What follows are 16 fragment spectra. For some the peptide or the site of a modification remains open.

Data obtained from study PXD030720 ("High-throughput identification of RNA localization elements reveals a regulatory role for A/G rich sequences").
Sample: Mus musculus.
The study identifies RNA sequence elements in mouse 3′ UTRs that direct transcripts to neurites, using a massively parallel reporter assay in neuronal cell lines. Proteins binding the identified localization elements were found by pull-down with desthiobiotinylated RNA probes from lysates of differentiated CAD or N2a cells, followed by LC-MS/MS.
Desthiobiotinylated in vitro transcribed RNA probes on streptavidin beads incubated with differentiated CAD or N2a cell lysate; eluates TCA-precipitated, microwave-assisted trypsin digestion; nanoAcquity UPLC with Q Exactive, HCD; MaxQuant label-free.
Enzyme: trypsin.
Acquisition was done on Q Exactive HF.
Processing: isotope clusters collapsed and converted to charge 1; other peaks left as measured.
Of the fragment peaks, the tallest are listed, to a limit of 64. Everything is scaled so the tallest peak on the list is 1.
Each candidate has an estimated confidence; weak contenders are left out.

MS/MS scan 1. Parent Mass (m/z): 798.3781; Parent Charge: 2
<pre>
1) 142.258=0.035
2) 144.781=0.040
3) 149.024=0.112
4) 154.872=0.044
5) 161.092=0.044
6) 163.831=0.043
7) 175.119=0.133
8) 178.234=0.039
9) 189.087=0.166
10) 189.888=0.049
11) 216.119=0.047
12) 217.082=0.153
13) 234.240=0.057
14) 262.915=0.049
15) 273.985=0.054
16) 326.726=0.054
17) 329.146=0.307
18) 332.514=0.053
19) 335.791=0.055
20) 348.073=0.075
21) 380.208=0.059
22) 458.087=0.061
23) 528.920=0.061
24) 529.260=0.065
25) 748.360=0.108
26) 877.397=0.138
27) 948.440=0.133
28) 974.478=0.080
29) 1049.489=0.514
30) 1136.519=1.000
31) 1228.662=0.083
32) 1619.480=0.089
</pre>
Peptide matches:
1. STSALSTAESVGQSDR - strong
Protein's organism: Mus musculus
Assignments: 161.092 -> a2; 175.119 -> y1; 189.087 -> b2; 217.082 -> internal ES; 329.146 -> b4-H2O; 529.260 -> b6-H2O; 748.360 -> y7; 877.397 -> y8; 948.440 -> y9; 1049.489 -> y10; 1136.519 -> y11

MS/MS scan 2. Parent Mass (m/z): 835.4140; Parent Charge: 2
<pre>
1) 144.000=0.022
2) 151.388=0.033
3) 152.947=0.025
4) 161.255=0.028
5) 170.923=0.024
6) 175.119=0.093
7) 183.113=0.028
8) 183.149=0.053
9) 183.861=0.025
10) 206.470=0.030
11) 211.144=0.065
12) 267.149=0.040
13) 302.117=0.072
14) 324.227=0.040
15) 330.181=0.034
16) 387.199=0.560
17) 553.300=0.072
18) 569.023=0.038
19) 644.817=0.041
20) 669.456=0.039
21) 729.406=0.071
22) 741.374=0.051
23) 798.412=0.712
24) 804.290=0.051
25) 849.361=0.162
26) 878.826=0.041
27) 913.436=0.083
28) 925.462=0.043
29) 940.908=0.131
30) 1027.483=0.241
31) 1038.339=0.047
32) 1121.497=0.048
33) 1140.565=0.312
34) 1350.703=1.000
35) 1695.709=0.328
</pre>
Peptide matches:
1. TSMPLLNDPQSVPDR - very strong
Protein's organism: Mus musculus
Assignments: 175.119 -> y1; 183.149 -> internal PL-CO; 211.144 -> internal PL; 302.117 -> b3-H2O; 324.227 -> internal PLL; 387.199 -> y3; 553.300 -> internal PLLND; 741.374 -> y13²⁺; 798.412 -> y7; 913.436 -> y8; 1027.483 -> y9; 1140.565 -> y10; 1350.703 -> y12

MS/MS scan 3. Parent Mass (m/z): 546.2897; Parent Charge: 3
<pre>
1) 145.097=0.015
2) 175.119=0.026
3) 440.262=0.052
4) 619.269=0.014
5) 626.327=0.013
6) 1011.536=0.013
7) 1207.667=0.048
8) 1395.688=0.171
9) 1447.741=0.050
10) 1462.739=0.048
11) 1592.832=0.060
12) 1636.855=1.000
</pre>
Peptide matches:
1. TAAADRTPARPQPER - weak
Assignments: 145.097 -> a2; 175.119 -> y1; 626.327 -> y5; 1011.536 -> b10; 1207.667 -> y10; 1447.741 -> y13-NH3; 1462.739 -> b14; 1636.855 -> p

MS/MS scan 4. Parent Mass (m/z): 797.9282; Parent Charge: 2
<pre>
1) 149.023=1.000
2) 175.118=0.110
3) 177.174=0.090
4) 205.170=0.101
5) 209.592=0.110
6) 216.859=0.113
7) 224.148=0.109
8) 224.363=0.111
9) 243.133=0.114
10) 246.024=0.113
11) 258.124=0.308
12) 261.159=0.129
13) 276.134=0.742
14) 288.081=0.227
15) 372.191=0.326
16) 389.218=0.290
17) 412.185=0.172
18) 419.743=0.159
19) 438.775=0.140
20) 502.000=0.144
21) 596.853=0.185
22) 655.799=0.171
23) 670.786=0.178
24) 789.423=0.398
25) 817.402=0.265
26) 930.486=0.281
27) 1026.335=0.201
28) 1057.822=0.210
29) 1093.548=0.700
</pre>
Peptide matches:
1. QFLLYLDEANALGK - strong
Protein's organism: Mus musculus
Assignments: 258.124 -> b2-H2O; 261.159 -> internal FL; 276.134 -> b2; 372.191 -> b3-NH3; 389.218 -> b3; 817.402 -> y8; 930.486 -> y9; 1093.548 -> b9

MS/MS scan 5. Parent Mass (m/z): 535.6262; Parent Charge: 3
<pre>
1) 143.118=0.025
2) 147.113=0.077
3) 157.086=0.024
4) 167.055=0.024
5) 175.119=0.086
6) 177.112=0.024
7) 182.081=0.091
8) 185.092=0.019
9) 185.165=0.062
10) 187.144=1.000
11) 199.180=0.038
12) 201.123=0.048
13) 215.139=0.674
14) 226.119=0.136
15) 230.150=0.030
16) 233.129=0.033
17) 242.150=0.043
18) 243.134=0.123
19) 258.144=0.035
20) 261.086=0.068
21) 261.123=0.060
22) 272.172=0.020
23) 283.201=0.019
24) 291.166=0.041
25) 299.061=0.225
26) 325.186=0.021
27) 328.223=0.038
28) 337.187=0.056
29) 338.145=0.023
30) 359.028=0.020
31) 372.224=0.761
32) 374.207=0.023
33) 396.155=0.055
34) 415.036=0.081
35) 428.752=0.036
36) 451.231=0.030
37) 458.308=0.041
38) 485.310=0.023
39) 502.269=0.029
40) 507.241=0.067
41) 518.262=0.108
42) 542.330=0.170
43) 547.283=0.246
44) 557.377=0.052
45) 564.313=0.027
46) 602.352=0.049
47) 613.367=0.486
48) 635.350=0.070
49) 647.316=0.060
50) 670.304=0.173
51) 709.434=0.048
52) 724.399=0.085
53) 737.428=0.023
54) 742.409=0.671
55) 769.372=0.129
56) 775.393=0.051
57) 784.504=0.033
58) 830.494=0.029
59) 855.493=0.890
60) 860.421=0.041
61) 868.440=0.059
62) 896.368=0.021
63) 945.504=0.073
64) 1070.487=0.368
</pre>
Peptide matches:
1. NPLKNGIVVYTDGSK - strong
Assignments: 147.113 -> y1; 291.166 -> y3; 325.186 -> b3; 507.241 -> y5; 670.304 -> y6; 709.434 -> a7; 737.428 -> b7; 769.372 -> y7; 868.440 -> y8

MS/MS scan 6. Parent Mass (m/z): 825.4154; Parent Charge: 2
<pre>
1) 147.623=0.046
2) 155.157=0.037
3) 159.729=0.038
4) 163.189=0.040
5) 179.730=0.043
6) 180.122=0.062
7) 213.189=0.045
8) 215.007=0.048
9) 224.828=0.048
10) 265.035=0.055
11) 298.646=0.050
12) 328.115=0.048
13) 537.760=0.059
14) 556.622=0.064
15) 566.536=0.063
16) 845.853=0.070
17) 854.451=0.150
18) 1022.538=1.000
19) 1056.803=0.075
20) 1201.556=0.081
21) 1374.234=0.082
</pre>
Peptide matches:
1. LEAGEGAPAPGTAQQPR - weak
Assignments: 854.451 -> y8; 1022.538 -> y10

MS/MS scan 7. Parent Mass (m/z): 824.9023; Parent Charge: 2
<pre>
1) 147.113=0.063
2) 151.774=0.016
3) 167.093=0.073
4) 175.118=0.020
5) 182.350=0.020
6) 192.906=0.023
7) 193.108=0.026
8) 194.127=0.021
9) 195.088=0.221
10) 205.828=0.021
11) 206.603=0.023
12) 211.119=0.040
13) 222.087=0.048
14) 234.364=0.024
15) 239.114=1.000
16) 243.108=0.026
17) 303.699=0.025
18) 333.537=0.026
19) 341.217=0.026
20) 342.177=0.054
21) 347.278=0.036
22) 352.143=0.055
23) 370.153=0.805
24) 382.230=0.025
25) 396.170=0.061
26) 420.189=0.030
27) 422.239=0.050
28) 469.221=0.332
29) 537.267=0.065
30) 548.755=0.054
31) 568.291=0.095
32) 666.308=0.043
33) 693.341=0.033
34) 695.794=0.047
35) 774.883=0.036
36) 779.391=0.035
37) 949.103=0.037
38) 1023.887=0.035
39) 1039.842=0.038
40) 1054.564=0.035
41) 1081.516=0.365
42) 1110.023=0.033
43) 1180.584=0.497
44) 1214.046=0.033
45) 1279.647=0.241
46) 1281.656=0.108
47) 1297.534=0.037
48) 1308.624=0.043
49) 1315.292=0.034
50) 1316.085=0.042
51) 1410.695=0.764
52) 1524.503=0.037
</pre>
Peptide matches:
1. THMVVSNTLEDFQK - very strong
Protein's organism: Mus musculus
Assignments: 147.113 -> y1; 211.119 -> a2; 239.114 -> b2; 352.143 -> b3-H2O; 370.153 -> b3; 422.239 -> y3; 469.221 -> b4; 537.267 -> y4; 568.291 -> b5; 666.308 -> y5; 779.391 -> y6; 1081.516 -> y9; 1180.584 -> y10; 1279.647 -> y11; 1410.695 -> y12

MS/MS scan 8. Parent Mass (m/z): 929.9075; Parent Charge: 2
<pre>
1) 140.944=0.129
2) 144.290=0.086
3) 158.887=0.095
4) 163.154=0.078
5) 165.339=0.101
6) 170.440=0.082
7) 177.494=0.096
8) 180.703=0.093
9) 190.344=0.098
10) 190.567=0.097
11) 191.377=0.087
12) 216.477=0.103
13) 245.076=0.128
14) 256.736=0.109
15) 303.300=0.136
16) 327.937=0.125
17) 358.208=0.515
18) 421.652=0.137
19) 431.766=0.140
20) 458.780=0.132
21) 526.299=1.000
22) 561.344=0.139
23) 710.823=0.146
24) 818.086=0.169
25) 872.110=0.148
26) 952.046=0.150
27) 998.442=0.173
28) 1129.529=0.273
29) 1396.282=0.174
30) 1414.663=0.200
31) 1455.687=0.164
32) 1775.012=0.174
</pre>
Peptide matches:
1. AEDEGDLDTNSWPAPNK - strong
Protein's organism: Mus musculus
Assignments: 358.208 -> y3; 526.299 -> y5; 1129.529 -> y10; 1414.663 -> y13

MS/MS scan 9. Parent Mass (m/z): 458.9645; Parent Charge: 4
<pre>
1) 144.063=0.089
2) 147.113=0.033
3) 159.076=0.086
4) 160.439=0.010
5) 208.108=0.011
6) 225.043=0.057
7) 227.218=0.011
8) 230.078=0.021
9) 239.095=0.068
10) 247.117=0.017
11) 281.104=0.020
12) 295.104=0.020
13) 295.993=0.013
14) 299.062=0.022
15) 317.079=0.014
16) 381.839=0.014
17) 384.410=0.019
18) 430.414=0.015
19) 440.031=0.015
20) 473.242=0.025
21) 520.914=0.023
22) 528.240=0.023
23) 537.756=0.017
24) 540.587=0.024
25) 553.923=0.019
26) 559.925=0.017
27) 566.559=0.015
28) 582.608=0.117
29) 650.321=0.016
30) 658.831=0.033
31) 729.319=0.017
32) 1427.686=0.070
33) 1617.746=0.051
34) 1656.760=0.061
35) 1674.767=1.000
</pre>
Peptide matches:
1. SAGGDENKENERPSAGSK - strong
Protein's organism: Mus musculus
Assignments: 147.113 -> y1; 159.076 -> b2; 230.078 -> internal GGD; 473.242 -> y9²⁺; 520.914 -> y14³⁺; 582.608 -> y17³⁺; 650.321 -> y12-NH3²⁺; 658.831 -> y12²⁺; 1427.686 -> y13-H2O; 1617.746 -> y15; 1656.760 -> y16-H2O; 1674.767 -> y16

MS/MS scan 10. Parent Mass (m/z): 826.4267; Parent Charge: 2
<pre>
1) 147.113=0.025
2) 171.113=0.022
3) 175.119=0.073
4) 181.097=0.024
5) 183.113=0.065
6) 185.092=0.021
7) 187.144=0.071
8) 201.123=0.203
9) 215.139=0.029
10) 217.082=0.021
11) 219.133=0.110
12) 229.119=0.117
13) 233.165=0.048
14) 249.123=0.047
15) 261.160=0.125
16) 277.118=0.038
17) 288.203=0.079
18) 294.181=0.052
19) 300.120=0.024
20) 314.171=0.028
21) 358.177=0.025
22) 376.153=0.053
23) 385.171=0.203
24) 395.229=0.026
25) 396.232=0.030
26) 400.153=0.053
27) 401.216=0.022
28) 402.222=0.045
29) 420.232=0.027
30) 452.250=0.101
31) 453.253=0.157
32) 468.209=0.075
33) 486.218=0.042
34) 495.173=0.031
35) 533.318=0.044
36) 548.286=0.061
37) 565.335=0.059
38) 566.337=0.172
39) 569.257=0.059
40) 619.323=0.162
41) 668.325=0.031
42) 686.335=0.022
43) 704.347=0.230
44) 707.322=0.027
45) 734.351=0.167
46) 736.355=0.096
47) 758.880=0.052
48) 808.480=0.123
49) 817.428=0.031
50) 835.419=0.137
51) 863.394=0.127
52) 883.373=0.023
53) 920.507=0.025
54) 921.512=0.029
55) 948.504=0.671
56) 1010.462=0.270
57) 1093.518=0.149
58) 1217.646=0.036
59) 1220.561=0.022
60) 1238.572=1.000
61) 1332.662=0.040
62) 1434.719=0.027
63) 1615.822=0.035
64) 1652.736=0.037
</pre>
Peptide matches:
1. KIYSDEVLPTADTTV - strong
Protein's organism: Mus musculus
Assignments: 201.123 -> y2-H2O; 219.133 -> y2; 385.171 -> internal PTAD; 486.218 -> internal PTADT; 495.173 -> internal YSDE; 686.335 -> y7-H2O; 704.347 -> y7; 736.355 -> b6; 758.880 -> b14-H2O²⁺; 817.428 -> y8; 835.419 -> b7; 920.507 -> a8; 921.512 -> a8+i; 948.504 -> b8; 1217.646 -> b11; 1332.662 -> b12

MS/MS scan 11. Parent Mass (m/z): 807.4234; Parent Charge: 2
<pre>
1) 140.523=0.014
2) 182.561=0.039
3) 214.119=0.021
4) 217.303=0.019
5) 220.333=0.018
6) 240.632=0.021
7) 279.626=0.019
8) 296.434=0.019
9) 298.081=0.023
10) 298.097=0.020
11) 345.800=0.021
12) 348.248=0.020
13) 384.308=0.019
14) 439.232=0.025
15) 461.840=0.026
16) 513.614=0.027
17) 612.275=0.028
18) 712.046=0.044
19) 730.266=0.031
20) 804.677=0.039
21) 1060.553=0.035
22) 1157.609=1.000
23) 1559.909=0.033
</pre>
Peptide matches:
1. AAAATAPPSPGPAQPGPR - weak
Assignments: 214.119 -> b3; 439.232 -> b6-H2O; 1060.553 -> b13; 1157.609 -> y12

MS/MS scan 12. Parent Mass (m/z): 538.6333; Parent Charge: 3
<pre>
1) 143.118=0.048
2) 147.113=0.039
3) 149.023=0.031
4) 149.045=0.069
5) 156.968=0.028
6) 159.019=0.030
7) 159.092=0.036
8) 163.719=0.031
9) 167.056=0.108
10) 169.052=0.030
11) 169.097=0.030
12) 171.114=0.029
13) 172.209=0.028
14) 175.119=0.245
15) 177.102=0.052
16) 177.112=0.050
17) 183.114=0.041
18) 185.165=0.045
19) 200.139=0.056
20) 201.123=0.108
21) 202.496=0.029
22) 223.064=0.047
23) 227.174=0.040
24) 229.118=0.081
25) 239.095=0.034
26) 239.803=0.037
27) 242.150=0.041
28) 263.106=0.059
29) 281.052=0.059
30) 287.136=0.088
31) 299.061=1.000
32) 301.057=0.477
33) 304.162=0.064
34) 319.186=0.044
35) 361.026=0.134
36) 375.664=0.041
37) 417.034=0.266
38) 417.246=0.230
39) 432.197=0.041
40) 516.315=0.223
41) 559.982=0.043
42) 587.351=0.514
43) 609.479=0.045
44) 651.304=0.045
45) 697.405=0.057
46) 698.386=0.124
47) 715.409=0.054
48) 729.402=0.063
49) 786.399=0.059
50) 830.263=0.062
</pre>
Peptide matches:
1. LGTNVDSVLQAVIER - very strong
Protein's organism: Mus musculus
Assignments: 143.118 -> a2; 171.114 -> b2; 175.119 -> y1; 287.136 -> y2-NH3; 304.162 -> y2; 417.246 -> y3; 516.315 -> y4; 587.351 -> y5; 697.405 -> y6-H2O; 698.386 -> y6-NH3; 715.409 -> y6; 786.399 -> b8

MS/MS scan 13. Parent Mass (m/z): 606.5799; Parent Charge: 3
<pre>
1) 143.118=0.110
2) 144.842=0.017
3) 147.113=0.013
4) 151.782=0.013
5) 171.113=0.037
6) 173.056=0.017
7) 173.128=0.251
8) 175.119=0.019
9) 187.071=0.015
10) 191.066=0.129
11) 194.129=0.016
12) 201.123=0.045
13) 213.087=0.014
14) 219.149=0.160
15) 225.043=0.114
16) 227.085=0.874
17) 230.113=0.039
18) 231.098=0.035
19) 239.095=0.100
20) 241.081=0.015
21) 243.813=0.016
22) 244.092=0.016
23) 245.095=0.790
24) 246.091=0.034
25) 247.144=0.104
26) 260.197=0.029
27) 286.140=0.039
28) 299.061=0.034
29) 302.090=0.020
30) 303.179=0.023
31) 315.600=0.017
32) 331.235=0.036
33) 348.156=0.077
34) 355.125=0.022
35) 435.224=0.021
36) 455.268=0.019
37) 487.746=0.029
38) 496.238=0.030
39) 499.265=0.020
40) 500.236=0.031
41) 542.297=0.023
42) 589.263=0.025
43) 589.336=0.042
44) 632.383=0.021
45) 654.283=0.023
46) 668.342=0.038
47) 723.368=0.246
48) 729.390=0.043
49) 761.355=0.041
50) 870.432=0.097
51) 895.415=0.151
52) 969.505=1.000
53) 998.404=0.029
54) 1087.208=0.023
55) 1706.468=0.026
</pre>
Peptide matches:
1. MGGGGTMNM[Oxidation]GDPYGSGGQK - very weak
2. MGGGGTM[Oxidation]NMGDPYGSGGQK - very weak
Same sequence; the site is what is uncertain.
Assignments, assuming the first: 147.113 -> y1; 230.113 -> y5-NH3²⁺; 246.091 -> b3

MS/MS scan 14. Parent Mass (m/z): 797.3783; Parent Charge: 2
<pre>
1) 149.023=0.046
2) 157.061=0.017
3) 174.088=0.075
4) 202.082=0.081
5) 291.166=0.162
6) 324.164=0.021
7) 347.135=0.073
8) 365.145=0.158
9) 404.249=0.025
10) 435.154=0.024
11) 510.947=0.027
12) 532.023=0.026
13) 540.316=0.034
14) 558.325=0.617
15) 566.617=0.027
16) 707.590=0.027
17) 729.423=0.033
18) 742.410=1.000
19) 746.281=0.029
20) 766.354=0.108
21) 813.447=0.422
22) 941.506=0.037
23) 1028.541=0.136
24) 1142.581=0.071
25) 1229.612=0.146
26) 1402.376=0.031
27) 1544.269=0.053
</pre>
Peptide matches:
1. NSYSNSQAPSPGLGSK - very strong
Protein's organism: Mus musculus
Assignments: 174.088 -> a2; 202.082 -> b2; 291.166 -> y3; 347.135 -> b3-H2O; 365.145 -> b3; 404.249 -> y4; 435.154 -> b4-NH3; 540.316 -> y6-H2O; 558.325 -> y6; 742.410 -> y8; 813.447 -> y9; 941.506 -> y10; 1028.541 -> y11; 1142.581 -> y12; 1229.612 -> y13

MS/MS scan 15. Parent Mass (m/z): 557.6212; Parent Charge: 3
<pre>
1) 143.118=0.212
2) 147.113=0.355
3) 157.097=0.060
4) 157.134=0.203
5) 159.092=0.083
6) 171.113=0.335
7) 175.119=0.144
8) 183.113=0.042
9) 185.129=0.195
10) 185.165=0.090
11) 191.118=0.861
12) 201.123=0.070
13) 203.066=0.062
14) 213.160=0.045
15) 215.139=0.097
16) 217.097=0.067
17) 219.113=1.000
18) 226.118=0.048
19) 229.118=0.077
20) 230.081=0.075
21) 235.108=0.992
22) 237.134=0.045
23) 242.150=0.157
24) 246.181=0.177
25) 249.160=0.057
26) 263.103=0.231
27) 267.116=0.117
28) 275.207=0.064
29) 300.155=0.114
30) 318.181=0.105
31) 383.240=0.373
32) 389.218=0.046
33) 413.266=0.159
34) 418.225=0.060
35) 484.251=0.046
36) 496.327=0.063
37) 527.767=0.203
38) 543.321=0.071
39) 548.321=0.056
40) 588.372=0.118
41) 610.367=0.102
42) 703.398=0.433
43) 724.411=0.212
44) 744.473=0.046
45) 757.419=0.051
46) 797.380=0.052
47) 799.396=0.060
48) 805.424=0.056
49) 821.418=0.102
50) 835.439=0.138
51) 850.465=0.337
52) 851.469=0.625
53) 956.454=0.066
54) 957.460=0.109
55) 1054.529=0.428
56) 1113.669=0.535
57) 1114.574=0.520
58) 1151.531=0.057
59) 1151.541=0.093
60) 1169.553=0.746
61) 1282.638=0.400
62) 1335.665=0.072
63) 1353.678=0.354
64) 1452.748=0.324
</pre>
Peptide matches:
1. FAVALDSDQNNIHVK - very strong
Protein's organism: Mus musculus
Assignments: 143.118 -> internal AV-CO; 147.113 -> y1; 157.134 -> internal AL-CO; 171.113 -> internal AV; 185.129 -> internal AL; 191.118 -> a2; 201.123 -> internal LD-CO; 203.066 -> internal DS; 219.113 -> b2; 229.118 -> internal LD; 237.134 -> internal HV; 242.150 -> internal AVA; 246.181 -> y2; 300.155 -> internal ALD; 318.181 -> b3; 383.240 -> y3; 389.218 -> b4; 418.225 -> y7-NH3²⁺; 484.251 -> y8²⁺; 496.327 -> y4; 527.767 -> y9²⁺; 610.367 -> y5; 724.411 -> y6; 835.439 -> y7-NH3; 1054.529 -> y9; 1151.541 -> y10-H2O; 1169.553 -> y10; 1282.638 -> y11; 1335.665 -> y12-H2O; 1353.678 -> y12; 1452.748 -> y13

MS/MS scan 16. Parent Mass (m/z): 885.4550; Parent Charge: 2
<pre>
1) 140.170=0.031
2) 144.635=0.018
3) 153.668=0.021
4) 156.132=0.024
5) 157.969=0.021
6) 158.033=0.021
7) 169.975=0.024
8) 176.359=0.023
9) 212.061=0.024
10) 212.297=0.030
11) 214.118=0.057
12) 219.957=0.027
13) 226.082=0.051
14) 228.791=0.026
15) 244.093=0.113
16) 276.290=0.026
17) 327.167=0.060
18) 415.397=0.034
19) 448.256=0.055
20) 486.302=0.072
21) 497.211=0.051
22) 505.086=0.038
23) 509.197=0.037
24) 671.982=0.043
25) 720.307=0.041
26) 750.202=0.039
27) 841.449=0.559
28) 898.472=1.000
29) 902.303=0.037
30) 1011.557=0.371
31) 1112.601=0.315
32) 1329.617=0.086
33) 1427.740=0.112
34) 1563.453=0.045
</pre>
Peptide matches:
1. ENVSDLTLGPGNSPITR - strong
Protein's organism: Mus musculus
Assignments: 214.118 -> internal NV; 226.082 -> b2-H2O; 244.093 -> b2; 486.302 -> y4; 841.449 -> y8; 898.472 -> y9; 1011.557 -> y10; 1112.601 -> y11; 1427.740 -> y14